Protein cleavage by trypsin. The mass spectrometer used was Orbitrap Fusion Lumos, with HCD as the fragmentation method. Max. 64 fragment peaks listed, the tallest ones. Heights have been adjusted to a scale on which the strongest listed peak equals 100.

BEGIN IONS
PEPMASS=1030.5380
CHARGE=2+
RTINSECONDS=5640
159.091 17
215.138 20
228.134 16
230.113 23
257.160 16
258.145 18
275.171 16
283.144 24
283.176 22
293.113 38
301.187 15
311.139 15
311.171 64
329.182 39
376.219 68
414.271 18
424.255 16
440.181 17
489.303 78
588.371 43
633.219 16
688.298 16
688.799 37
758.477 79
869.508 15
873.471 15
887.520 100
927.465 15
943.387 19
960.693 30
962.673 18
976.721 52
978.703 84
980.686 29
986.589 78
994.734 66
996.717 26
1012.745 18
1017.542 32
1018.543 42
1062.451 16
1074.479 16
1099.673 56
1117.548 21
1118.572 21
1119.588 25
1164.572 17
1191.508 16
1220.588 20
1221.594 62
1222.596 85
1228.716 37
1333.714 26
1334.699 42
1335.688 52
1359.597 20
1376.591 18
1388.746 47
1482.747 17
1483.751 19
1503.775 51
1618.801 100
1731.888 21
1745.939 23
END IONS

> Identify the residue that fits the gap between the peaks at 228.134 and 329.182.
Peak-to-peak difference 101.048; matches threonine (T), residue mass 101.048.

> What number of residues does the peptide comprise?
A total of 19 residues.

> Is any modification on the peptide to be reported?
Yes, namely carbamidomethylation on C8.

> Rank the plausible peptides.
1. LGGTIDDC[+57.0215]ELVEGLVLTQK | secure

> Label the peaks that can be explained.
215.14 → TI internal
228.13 → b3
230.11 → TQ internal
257.16 → y2-H2O
258.15 → y2-NH3
275.17 → y2
301.19 → a4
311.17 → b4-H2O
329.18 → b4
376.22 → y3
424.26 → b5-H2O
489.30 → y4
588.37 → y5
758.48 → y7
869.51 → y8-H2O
887.52 → y8
943.39 → b9-H2O
986.59 → y9
1074.48 → b10
1099.67 → y10
1228.72 → y11
1388.75 → y12
1503.78 → y13
1618.80 → y14
1731.89 → y15

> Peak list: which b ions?
b3, b4 and b10.

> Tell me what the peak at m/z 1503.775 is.
m/z 1503.775 represents y13, namely the last 13 residues (DCELVEGLVLTQK), charge 1+.

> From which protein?
T-complex protein 1 subunit delta (CCT4, P50991), residues 214 to 232.